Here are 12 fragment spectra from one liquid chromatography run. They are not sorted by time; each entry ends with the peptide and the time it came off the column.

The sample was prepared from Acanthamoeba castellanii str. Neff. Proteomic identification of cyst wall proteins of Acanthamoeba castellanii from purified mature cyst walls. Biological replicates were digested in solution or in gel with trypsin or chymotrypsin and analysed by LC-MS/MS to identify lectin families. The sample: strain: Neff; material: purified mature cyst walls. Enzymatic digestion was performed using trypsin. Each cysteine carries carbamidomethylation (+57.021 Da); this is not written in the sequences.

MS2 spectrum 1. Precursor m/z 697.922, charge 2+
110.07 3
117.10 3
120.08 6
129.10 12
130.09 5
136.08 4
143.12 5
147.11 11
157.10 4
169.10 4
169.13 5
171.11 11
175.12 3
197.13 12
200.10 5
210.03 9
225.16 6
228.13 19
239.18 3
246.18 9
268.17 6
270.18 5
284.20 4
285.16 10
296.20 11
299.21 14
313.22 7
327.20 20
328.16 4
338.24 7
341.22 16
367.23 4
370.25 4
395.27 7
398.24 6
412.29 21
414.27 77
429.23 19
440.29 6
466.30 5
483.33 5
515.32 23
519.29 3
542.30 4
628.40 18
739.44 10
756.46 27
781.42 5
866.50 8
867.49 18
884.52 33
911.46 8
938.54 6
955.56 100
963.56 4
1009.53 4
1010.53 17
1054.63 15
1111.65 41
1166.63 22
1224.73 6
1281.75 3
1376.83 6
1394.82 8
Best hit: LGLGVAQQLTPAVK, 99%
Interpreted peaks:
147.11,y1
246.18,y2
414.27,y4
515.32,y5
628.40,y6
756.46,y7
884.52,y8
955.56,y9
1054.63,y10
1111.65,y11
1224.73,y12
1281.75,y13
171.11,b2
284.20,b3
341.22,b4
440.29,b5
129.10,y1-H2O
130.09,y1-NH3
299.21,y3-H2O
739.44,y7-NH3
866.50,y8-H2O
867.49,y8-NH3
938.54,y9-NH3
963.56,b10-H2O
143.12,a2
313.22,a4
412.29,a5
157.10,int. GV
169.10,int. PA
200.10,int. AQ
228.13,int. GLG
268.17,int. PAV
270.18,int. LGV
327.20,int. GLGV
328.16,int. AQQ
Eluted at 28.2 min

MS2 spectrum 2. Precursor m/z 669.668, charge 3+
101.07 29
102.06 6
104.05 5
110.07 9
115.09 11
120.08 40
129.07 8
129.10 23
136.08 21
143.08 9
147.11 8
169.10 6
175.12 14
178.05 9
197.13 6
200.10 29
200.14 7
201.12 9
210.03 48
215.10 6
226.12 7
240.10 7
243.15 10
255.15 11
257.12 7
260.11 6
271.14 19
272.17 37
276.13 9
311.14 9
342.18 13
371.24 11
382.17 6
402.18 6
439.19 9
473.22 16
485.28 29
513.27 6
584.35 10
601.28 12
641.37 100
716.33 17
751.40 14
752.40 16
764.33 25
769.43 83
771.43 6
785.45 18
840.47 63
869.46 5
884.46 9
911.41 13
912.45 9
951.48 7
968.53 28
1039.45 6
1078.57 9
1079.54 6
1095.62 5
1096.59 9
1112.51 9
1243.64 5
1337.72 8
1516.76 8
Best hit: AAGAAMQYFQQAQGVNVPR, 99%
Interpreted peaks:
175.12,y1
272.17,y2
371.24,y3
485.28,y4
243.15,y4++
584.35,y5
641.37,y6
769.43,y7
840.47,y8
968.53,y9
1096.59,y10
1243.64,y11
143.08,b2
200.10,b3
271.14,b4
342.18,b5
473.22,b6
601.28,b7
764.33,b8
911.41,b9
1039.45,b10
255.15,y2-NH3
752.40,y7-NH3
115.09,a2
129.07,int. AG
197.13,int. VP
257.12,int. QQ
260.11,int. MQ
276.13,int. FQ
311.14,int. YF
402.18,int. AAMQ
101.07,Imm-Q
104.05,Imm-M
120.08,Imm-F
136.08,Imm-Y
Eluted at 27.5 min

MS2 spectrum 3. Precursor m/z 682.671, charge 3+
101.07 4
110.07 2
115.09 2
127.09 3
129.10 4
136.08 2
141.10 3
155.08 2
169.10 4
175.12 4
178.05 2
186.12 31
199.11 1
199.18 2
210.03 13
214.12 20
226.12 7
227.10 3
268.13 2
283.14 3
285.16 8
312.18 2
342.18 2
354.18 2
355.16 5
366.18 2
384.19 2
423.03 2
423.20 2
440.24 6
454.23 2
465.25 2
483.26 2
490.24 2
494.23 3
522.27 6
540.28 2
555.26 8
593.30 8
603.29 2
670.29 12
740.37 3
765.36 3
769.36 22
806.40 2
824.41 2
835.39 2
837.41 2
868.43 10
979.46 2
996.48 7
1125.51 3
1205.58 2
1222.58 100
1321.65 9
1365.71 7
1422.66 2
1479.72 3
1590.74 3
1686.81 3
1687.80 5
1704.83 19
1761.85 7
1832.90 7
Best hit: NVAGPQGTVPEQVVDDQHR, 99%
Interpreted peaks:
175.12,y1
312.18,y2
440.24,y3
555.26,y4
670.29,y5
769.36,y6
868.43,y7
996.48,y8
1222.58,y10
1321.65,y11
1479.72,y13
740.37,y13++
1704.83,y15
1761.85,y16
1832.90,y17
214.12,b2
285.16,b3
342.18,b4
979.46,y8-NH3
490.24,y8-NH3++
603.29,y10-NH3++
1590.74,y14-NH3
1686.81,y15-H2O
1687.80,y15-NH3
268.13,b3-NH3
186.12,a2
127.09,int. GP-CO
155.08,int. GP
199.11,int. PE-CO
226.12,int. PQ
227.10,int. PE
283.14,int. GPQ
354.18,int. AGPQ
355.16,int. PEQ
384.19,int. PQGT
454.23,int. VPEQ
483.26,int. PQGTV
101.07,Imm-Q
110.07,Imm-H
Eluted at 20.3 min

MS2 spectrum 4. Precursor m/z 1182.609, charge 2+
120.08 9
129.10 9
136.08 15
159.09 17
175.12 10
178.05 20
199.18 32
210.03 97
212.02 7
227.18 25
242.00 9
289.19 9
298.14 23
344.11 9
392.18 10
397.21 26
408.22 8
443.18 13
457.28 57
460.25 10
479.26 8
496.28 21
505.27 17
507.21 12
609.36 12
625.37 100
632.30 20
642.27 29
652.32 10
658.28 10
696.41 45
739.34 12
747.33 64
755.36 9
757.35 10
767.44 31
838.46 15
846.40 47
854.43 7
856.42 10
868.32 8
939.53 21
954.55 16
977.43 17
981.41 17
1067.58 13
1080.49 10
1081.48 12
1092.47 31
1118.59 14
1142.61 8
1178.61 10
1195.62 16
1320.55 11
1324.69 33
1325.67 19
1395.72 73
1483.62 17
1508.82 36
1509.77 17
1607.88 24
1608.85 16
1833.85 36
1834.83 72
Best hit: SSWPAEVVLAEQQTAAAPAPAAAK, 99%
Interpreted peaks:
289.19,y3
457.28,y5
625.37,y7
696.41,y8
767.44,y9
939.53,y11
1067.58,y12
1195.62,y13
1324.69,y14
1395.72,y15
1508.82,y16
1607.88,y17
658.28,b6
757.35,b7
856.42,b8
129.10,y1-H2O
1178.61,y13-NH3
739.34,b7-H2O
298.14,int. PAE
397.21,int. PAEV
408.22,int. PAPAA
479.26,int. PAPAAA
496.28,int. PAEVV
609.36,int. PAEVVL
159.09,Imm-W
Eluted at 30.8 min

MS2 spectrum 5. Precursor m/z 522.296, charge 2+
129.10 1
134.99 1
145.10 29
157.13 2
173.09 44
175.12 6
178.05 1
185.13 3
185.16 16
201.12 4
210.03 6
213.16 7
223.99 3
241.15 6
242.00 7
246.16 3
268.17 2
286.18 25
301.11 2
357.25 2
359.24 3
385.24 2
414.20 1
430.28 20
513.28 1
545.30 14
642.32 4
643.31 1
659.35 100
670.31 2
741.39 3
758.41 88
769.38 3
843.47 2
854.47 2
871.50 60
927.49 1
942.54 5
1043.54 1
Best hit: TALVNDALAR, 99%
Interpreted peaks:
175.12,y1
246.16,y2
359.24,y3
430.28,y4
545.30,y5
659.35,y6
758.41,y7
871.50,y8
942.54,y9
173.09,b2
286.18,b3
385.24,b4
642.32,y6-NH3
741.39,y7-NH3
854.47,y8-NH3
268.17,b3-H2O
145.10,a2
357.25,a4
157.13,int. AL-CO
185.13,int. AL
185.16,int. LV-CO
213.16,int. LV
301.11,int. NDA
414.20,int. NDAL
Eluted at 22.1 min

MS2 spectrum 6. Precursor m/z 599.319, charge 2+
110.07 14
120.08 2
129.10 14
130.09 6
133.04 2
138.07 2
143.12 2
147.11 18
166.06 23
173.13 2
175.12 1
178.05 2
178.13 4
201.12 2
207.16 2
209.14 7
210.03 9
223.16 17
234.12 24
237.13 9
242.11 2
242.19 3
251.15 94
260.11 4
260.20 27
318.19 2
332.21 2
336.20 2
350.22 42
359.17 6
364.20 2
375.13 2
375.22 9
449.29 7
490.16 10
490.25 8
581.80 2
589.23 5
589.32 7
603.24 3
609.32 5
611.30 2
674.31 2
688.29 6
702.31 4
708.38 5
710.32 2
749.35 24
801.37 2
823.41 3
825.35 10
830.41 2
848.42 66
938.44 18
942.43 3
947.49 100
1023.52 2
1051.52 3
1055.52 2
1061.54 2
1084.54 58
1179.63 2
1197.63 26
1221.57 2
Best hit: LHVVCVDDLK, 99%
Interpreted peaks:
147.11,y1
260.20,y2
375.22,y3
490.25,y4
589.32,y5
749.35,y6
848.42,y7
947.49,y8
1084.54,y9
251.15,b2
350.22,b3
449.29,b4
609.32,b5
708.38,b6
823.41,b7
938.44,b8
1051.52,b9
129.10,y1-H2O
130.09,y1-NH3
242.19,y2-H2O
830.41,y7-H2O
332.21,b3-H2O
223.16,a2
1023.52,a9
1197.63,prec
209.14,int. HV-CO
237.13,int. HV
260.11,int. VC
336.20,int. HVV
359.17,int. VVC
375.13,int. CVD
490.16,int. CVDD
110.07,Imm-H
133.04,Imm-C(cam)
Eluted at 22.9 min

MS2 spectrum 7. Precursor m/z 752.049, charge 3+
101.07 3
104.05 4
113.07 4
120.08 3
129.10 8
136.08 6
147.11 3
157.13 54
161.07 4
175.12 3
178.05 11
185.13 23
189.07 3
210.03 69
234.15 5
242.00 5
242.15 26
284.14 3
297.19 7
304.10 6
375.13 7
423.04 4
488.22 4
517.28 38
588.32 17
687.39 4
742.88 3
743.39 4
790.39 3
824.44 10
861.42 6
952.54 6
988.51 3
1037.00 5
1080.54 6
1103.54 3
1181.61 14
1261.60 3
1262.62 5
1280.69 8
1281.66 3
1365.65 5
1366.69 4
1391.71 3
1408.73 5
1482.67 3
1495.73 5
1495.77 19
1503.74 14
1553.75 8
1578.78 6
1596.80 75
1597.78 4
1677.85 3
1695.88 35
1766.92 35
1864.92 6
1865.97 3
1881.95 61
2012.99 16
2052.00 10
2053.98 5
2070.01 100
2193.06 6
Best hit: ALGMDAVTSQVNDKHVAPWSK, 99%
Interpreted peaks:
147.11,y1
234.15,y2
517.28,y4
588.32,y5
687.39,y6
824.44,y7
952.54,y8
1181.61,y10
1280.69,y11
1408.73,y12
1495.77,y13
1596.80,y14
1695.88,y15
1766.92,y16
1881.95,y17
2012.99,y18
2070.01,y19
185.13,b2
242.15,b3
488.22,b5
129.10,y1-H2O
1391.71,y12-NH3
790.39,y14-NH3++
1864.92,y17-NH3
2052.00,y19-H2O
157.13,a2
161.07,int. GM-CO
189.07,int. GM
284.14,int. PW
304.10,int. GMD
375.13,int. GMDA
101.07,Imm-Q
104.05,Imm-M
Eluted at 26.0 min

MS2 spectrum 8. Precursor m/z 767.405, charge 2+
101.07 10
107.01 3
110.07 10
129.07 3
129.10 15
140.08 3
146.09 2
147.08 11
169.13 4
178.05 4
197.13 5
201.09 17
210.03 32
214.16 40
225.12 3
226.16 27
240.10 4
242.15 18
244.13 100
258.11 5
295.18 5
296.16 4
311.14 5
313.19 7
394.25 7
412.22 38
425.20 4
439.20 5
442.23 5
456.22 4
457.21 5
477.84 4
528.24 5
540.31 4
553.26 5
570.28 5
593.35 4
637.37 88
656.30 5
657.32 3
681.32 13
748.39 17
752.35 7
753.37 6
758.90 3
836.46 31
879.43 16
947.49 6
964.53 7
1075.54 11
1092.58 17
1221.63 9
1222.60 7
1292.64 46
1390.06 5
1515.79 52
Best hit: QIAEQQAQPKPAPQ, 99%
Interpreted peaks:
147.08,y1
244.13,y2
412.22,y4
540.31,y5
637.37,y6
836.46,y8
964.53,y9
1092.58,y10
1221.63,y11
1292.64,y12
242.15,b2
313.19,b3
442.23,b4
570.28,b5
129.07,y1-H2O
748.39,y7-NH3
947.49,y9-NH3
1075.54,y10-NH3
225.12,b2-NH3
295.18,b3-H2O
296.16,b3-NH3
425.20,b4-NH3
553.26,b5-NH3
681.32,b6-NH3
752.35,b7-NH3
879.43,b8-H2O
101.07,a1
214.16,a2
758.90,prec-NH3++
201.09,int. AE
226.16,int. PK
240.10,int. EQ-H2O
258.11,int. EQ
394.25,int. PKPA
456.22,int. QQAQ
Eluted at 14.8 min

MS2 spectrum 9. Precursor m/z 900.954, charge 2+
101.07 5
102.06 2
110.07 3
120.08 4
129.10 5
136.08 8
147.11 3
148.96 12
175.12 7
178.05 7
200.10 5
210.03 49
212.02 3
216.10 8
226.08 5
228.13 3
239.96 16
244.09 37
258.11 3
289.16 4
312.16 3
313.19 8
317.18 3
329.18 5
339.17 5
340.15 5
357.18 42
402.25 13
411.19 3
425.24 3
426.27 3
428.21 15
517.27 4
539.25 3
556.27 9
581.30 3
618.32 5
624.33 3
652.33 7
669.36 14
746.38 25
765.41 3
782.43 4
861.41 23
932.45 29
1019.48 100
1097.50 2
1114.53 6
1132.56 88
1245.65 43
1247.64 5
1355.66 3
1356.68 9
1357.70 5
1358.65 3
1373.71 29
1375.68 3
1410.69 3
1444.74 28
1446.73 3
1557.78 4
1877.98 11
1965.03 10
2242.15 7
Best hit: NELAQLLSADQTDLNR, 99%
Interpreted peaks:
175.12,y1
289.16,y2
402.25,y3
517.27,y4
618.32,y5
746.38,y6
861.41,y7
932.45,y8
1019.48,y9
1132.56,y10
1245.65,y11
1373.71,y12
1444.74,y13
244.09,b2
357.18,b3
428.21,b4
556.27,b5
669.36,b6
1356.68,y12-NH3
226.08,b2-H2O
339.17,b3-H2O
340.15,b3-NH3
411.19,b4-NH3
539.25,b5-NH3
652.33,b6-NH3
765.41,b7-NH3
216.10,a2
329.18,a3
200.10,int. AQ
228.13,int. LN
313.19,int. LAQ
426.27,int. LAQL
101.07,Imm-Q
102.06,Imm-E
Eluted at 31.9 min

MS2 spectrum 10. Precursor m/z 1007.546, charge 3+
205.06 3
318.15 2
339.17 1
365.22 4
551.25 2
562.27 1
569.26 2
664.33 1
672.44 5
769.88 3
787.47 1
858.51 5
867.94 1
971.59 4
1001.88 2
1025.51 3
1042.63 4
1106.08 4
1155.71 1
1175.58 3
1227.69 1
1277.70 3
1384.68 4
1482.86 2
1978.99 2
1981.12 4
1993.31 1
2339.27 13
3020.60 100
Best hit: (-17.03)-QLNETIKDDNRVEPVMLAIADGLTLLR, 99%
Interpreted peaks:
672.44,y6
787.47,y7
858.51,y8
971.59,y9
1042.63,y10
1155.71,y11
1482.86,y14
1981.12,y18
1106.08,y20++
2339.27,y21
339.17,b3
569.26,b5
769.88,b13++
867.94,b15++
1978.99,b17
1025.51,b18++
551.25,b5-H2O
664.33,b6-H2O
1001.88,prec-NH3+++
3020.60,prec
Eluted at 46.1 min

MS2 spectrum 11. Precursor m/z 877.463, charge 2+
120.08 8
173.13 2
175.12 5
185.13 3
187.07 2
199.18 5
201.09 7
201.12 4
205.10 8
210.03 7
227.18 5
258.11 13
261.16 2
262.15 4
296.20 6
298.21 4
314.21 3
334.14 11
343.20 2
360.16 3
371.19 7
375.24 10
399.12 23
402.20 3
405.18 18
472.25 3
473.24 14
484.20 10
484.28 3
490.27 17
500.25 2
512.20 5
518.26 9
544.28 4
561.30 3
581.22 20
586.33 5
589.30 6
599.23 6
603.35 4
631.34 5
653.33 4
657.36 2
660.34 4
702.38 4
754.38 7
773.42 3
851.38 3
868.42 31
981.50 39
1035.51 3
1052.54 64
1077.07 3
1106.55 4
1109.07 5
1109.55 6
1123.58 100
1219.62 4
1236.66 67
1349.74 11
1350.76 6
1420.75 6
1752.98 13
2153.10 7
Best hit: FGEALLAALNTYDLSR, 99%
Interpreted peaks:
175.12,y1
262.15,y2
375.24,y3
490.27,y4
653.33,y5
754.38,y6
868.42,y7
981.50,y8
1052.54,y9
1123.58,y10
1236.66,y11
1349.74,y12
205.10,b2
334.14,b3
405.18,b4
518.26,b5
631.34,b6
702.38,b7
773.42,b8
472.25,y4-H2O
473.24,y4-NH3
851.38,y7-NH3
1035.51,y9-NH3
1106.55,y10-NH3
500.25,b5-H2O
603.35,a6
173.13,int. LS-CO
185.13,int. AL
187.07,int. GE
199.18,int. LL-CO
201.09,int. EA
201.12,int. LS
227.18,int. LL
258.11,int. GEA
298.21,int. ALL
371.19,int. GEAL
120.08,Imm-F
Eluted at 39.0 min

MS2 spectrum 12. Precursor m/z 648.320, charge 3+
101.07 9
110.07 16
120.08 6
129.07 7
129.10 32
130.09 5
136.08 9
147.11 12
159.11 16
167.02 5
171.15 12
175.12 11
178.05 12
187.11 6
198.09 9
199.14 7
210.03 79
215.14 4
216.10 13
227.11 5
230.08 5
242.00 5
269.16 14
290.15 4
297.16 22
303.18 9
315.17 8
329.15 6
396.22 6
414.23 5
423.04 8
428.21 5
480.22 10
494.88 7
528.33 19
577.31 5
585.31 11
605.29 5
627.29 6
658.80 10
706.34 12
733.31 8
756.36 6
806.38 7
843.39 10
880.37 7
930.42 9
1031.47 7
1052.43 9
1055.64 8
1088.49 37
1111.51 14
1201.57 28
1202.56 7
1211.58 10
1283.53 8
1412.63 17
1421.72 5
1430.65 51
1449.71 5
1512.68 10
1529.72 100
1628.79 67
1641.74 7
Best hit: GASVVVNDLGTSHTGEGAGSK, 99%
Interpreted peaks:
147.11,y1
605.29,y7
706.34,y8
843.39,y9
930.42,y10
1031.47,y11
1088.49,y12
1201.57,y13
658.80,y14++
1430.65,y15
1529.72,y16
1628.79,y17
129.07,b2
216.10,b3
315.17,b4
414.23,b5
129.10,y1-H2O
130.09,y1-NH3
1412.63,y15-H2O
1512.68,y16-NH3
756.36,y16-H2O++
806.38,y17-NH3++
198.09,b3-H2O
297.16,b4-H2O
396.22,b5-H2O
101.07,a2
159.11,int. SV-CO
171.15,int. VV-CO
187.11,int. SV
199.14,int. VV
230.08,int. ND
329.15,int. VND
428.21,int. VVND
110.07,Imm-H
Eluted at 19.5 min